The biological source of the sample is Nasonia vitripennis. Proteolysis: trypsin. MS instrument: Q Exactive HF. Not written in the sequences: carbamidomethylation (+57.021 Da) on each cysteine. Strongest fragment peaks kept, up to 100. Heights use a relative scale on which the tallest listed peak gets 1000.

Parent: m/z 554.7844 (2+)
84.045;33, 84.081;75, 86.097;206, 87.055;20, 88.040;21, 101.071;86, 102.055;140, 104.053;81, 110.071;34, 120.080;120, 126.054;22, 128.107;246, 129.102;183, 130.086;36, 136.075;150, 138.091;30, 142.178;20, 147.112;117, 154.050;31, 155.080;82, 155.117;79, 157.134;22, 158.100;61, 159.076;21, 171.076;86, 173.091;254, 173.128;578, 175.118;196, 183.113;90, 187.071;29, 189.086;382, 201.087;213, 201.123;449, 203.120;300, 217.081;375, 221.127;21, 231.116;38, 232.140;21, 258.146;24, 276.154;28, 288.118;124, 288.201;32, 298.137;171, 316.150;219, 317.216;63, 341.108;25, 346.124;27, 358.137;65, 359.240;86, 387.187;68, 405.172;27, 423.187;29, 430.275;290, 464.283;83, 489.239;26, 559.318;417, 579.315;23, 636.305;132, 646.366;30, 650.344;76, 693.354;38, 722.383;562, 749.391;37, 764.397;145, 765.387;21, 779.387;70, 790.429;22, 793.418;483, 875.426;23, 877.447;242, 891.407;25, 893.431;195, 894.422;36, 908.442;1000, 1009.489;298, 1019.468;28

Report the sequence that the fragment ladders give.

Precursor (2+) at m/z 554.7844: neutral mass 1107.554 Da.

In the y series, reading runs from the C-terminus and begins at water plus a proton (19.018):
y1 175.118: +156.100 = R
y2 288.201: +113.083 = L/I
y3 359.240: +71.039 = A
y4 430.275: +71.035 = A
y5 559.318: +129.043 = E
y6 722.383: +163.065 = Y
y7 793.418: +71.035 = A
y8 908.442: +115.024 = D
y9 1009.489: +101.047 = T
Delta (MH+ - last y): 99.07 = V

b ladder from the N-terminus, baseline proton = 1.007:
b2 201.123: +200.116 = a gap that fits L/I + S, or T + V (order open)
b3 316.150: +115.027 = D
b4 387.187: +71.037 = A

Result: VTDAYEAAIR, 1107.556 Da (calculated). Note that the steps do not separate L from I.

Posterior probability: 0.99
Ion assignments:
  84.045 imm E-H2O
  86.097 imm L/I
  88.040 imm D
  102.055 imm E
  136.075 imm Y
  159.076 internal-DA-CO
  173.091 internal-EA-CO
  173.128 a2
  175.118 y1
  183.113 b2-H2O
  187.071 internal-DA
  189.086 internal-TD-CO
  201.087 internal-EA
  201.123 b2
  217.081 internal-TD
  288.118 internal-TDA
  288.201 y2
  298.137 b3-H2O
  316.150 b3
  359.240 y3
  387.187 b4
  430.275 y4
  559.318 y5
  722.383 y6
  793.418 y7
  891.407 y8-NH3
  908.442 y8
  1009.489 y9